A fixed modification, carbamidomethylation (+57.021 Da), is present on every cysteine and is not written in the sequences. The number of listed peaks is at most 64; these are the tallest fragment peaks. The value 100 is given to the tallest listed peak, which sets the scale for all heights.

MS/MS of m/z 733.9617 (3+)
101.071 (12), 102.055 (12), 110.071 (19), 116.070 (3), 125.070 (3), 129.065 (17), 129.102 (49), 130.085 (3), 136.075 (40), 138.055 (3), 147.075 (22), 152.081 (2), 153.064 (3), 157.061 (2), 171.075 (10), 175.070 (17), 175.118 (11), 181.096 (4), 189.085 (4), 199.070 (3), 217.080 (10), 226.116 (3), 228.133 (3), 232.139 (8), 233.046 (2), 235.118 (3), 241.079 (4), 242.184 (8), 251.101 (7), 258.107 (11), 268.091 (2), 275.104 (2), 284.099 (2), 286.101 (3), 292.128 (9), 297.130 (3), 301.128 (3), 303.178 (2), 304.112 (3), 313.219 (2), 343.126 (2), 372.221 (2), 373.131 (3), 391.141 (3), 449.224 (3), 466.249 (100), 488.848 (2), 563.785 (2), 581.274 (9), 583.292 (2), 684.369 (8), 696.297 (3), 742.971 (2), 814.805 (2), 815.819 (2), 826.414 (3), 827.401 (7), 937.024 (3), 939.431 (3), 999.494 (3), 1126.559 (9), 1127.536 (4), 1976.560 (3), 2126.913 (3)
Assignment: SSTDYQESM(+15.99)DTDKDDPHGR - probable
Elemental formula: C86H130N26O40S; Calculated mass: 2198.8658 Da; Precursor error: -1.2 ppm; Explained intensity: 63%; Cleavages seen: 8 of 18; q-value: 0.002; From protein: Basic helix-loop-helix ARNT-like protein 1 (BMAL1, O00327); Neutral mass: 2198.863 Da; Specificity: one end was not made by the enzyme
Peaks accounted for: {"Imm-Q": 101.071, "Imm-E": 102.055, "Imm-H": 110.071, "Imm-Y": 136.075, "a2": 147.075, "b2-H2O": 157.061, "internal-ST-H2O": 171.075, "b2": 175.070, "y1": 175.118, "internal-ST": 189.085, "internal-TD-H2O": 199.070, "internal-TD": 217.080, "y2": 232.139, "internal-PH": 235.118, "b3-H2O": 258.107, "internal-STD-H2O": 286.101, "internal-YQ": 292.128, "internal-STD": 304.112, "b4-H2O": 373.131, "b4": 391.141, "y4-NH3": 449.224, "y4": 466.249, "y5": 581.274, "y6": 696.297, "y8": 939.431}

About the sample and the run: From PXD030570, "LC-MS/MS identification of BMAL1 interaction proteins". Organism of origin: Homo sapiens. Pull-down proteins separated by gel; bands excised and in-gel digested; nanoLC (Easy nLC 1000) coupled to Q Exactive, data-dependent acquisition, MS1 resolution 70,000, m/z 300–1600. enzyme=trypsin. The mass spectrometer used was Q Exactive, with HCD as the fragmentation method.